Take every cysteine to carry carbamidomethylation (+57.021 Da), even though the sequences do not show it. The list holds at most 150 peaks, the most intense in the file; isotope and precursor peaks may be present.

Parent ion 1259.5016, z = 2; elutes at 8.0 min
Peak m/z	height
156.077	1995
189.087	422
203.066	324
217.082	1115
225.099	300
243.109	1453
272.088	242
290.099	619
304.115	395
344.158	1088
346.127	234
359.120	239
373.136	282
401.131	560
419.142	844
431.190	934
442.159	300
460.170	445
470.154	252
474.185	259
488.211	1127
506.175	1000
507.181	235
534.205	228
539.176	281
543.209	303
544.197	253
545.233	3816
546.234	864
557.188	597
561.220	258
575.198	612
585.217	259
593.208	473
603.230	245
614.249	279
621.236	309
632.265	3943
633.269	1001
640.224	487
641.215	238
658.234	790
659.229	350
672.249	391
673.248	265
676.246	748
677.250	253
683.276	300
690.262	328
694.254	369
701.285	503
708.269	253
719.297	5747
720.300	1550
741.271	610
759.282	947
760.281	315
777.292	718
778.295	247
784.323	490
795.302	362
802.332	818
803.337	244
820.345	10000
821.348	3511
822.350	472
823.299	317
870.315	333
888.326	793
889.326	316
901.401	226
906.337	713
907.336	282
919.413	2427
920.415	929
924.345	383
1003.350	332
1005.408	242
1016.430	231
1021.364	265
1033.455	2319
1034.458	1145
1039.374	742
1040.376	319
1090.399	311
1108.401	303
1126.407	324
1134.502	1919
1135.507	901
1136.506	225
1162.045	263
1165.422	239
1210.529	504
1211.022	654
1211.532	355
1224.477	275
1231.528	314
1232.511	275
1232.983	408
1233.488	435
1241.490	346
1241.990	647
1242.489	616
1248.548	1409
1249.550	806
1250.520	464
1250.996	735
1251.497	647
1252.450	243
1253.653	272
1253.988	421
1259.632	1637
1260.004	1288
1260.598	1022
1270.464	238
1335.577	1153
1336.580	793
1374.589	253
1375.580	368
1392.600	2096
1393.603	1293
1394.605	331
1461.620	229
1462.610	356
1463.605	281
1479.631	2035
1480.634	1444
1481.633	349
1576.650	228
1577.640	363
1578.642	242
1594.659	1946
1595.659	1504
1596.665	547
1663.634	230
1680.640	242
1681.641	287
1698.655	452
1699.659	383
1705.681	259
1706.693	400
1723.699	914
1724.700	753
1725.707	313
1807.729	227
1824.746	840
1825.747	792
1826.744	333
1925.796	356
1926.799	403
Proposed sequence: SESDSSTTEDSGSNTNVTSSGGSTSH, probability 99%
Monoisotopic mass: 2516.9859 Da
Matched intensity: 80%
Cleavages seen: 24 of 25
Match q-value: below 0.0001
From protein: Disintegrin and metalloproteinase domain-containing protein 5 (Adam5, Q3TTE0)
Position in protein: 726-751
Taxon: Mus musculus
Peak annotations: [(156.077, "y1"), (189.087, "a2"), (203.066, "int(SD)"), (217.082, "b2"), (225.099, "y2-H2O"), (243.109, "y2"), (272.088, "int(SDS-H2O)"), (290.099, "int(SDS)"), (304.115, "b3"), (344.158, "y3"), (346.127, "int(TED)"), (401.131, "b4-H2O"), (419.142, "b4"), (431.190, "y4"), (488.211, "y5"), (506.175, "b5"), (507.181, "b5 iso1"), (545.233, "y6"), (546.234, "y6 iso1"), (575.198, "b6-H2O"), (593.208, "b6"), (614.249, "y7-H2O"), (632.265, "y7"), (633.269, "y7 iso1"), (676.246, "b7-H2O"), (677.250, "b7-H2O iso1"), (694.254, "b7"), (701.285, "y8-H2O"), (719.297, "y8"), (720.300, "y8 iso1"), (777.292, "b8-H2O"), (778.295, "b8-H2O iso1"), (795.302, "b8"), (802.332, "y9-H2O"), (803.337, "y9-H2O iso1"), (820.345, "y9"), (821.348, "y9 iso1"), (822.350, "y9 iso2"), (901.401, "y10-H2O"), (906.337, "b9-H2O"), (907.336, "b9-H2O iso1"), (919.413, "y10"), (920.415, "y10 iso1"), (924.345, "b9"), (1016.430, "y11-NH3"), (1021.364, "b10-H2O"), (1033.455, "y11"), (1034.458, "y11 iso1"), (1039.374, "b10"), (1040.376, "b10 iso1"), (1108.401, "b11-H2O"), (1126.407, "b11"), (1134.502, "y12"), (1135.507, "y12 iso1"), (1136.506, "y12 iso2"), (1165.422, "b12-H2O"), (1231.528, "y13-NH3"), (1248.548, "y13"), (1249.550, "y13 iso1"), (1250.996, "precursor-NH3²⁺"), (1251.497, "precursor-NH3²⁺ iso1"), (1252.450, "b13-H2O"), (1270.464, "b13"), (1335.577, "y14"), (1336.580, "y14 iso1"), (1374.589, "y15-H2O"), (1375.580, "y15-NH3"), (1392.600, "y15"), (1393.603, "y15 iso1"), (1394.605, "y15 iso2"), (1461.620, "y16-H2O"), (1462.610, "y16-NH3"), (1463.605, "y16-NH3 iso1"), (1479.631, "y16"), (1480.634, "y16 iso1"), (1481.633, "y16 iso2"), (1576.650, "y17-H2O"), (1577.640, "y17-NH3"), (1578.642, "y17-NH3 iso1"), (1594.659, "y17"), (1595.659, "y17 iso1"), (1596.665, "y17 iso2"), (1680.640, "b17-H2O"), (1681.641, "b17-NH3"), (1698.655, "b17"), (1699.659, "b17 iso1"), (1705.681, "y18-H2O"), (1706.693, "y18-H2O iso1"), (1723.699, "y18"), (1724.700, "y18 iso1"), (1725.707, "y18 iso2"), (1807.729, "y19-NH3"), (1824.746, "y19"), (1825.747, "y19 iso1"), (1826.744, "y19 iso2"), (1925.796, "y20"), (1926.799, "y20 iso1")]

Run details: Taxonomy: Mus musculus. Sample details: material: chromatoid body from testis; genotype: control (Smg6 floxed, Ngn3-Cre negative); extract: DDX4 immunoprecipitation (chromatoid body isolation). Proteolytic enzyme: trypsin. Setup: LTQ Orbitrap Elite, HCD.